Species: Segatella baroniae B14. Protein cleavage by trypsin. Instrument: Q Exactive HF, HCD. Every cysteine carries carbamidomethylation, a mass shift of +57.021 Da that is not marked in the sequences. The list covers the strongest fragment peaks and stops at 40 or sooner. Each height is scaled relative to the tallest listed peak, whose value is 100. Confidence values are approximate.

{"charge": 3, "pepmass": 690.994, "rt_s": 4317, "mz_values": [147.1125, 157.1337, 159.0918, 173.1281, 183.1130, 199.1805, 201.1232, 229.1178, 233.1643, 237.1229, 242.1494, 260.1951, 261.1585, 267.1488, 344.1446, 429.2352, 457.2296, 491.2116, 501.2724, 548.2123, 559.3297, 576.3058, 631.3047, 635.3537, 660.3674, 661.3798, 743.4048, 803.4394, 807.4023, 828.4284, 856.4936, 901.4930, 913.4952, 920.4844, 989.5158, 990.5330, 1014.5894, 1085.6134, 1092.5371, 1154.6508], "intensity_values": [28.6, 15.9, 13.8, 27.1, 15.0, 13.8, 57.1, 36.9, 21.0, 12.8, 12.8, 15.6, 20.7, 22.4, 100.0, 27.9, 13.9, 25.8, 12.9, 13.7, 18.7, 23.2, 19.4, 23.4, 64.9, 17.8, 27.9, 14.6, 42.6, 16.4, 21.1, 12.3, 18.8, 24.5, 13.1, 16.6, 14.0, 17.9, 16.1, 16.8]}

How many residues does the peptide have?
Its length is 18 residues.

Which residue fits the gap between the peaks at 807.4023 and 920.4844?
The gap amounts to 113.0821; the matching residue is leucine or isoleucine (L/I) at residue mass 113.0841.

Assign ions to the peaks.
344.1446	b3
660.3674	y6
201.1232	a2
807.4023	y7
229.1178	b2
147.1125	y1
429.2352	a4
743.4048	y7-CH4SO
491.2116	int(DDIF)
920.4844	y8
856.4936	y8-CH4SO
233.1643	int(IF-CO)
261.1585	int(IF)
1092.5371	y10
260.1951	y2
457.2296	b4

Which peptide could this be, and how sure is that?
LDDIFFNNGDLM[Oxidation]TNNAIK (prob. 99%)